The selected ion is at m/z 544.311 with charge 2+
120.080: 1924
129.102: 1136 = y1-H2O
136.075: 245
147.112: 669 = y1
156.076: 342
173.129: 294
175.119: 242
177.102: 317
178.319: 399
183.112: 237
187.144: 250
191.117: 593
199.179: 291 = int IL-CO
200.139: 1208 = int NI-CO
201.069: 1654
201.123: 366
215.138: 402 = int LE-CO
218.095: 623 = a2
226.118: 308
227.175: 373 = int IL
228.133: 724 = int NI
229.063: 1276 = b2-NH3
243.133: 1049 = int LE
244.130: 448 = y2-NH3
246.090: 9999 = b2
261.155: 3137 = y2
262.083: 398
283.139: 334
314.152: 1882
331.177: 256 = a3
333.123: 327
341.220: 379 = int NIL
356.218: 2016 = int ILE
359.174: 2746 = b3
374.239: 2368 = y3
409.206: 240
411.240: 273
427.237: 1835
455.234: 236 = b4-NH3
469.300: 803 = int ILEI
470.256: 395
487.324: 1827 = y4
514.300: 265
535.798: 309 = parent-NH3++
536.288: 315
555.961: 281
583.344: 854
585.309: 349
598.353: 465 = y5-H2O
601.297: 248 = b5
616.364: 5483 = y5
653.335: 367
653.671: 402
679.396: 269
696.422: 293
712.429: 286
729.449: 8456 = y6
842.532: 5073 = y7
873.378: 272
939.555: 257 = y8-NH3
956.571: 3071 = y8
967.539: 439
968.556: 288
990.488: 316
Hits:
1) MNILEIINK - 99%
Modified residues: none | Monoisotopic mass: 1086.6107 Da | Matched intensity: 76% | Observed mass: 1086.607 Da | Order not shown by the fragments: none

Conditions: Proteolysis was carried out with trypsin. Note that the data were acquired on LTQ Orbitrap Elite with HCD fragmentation.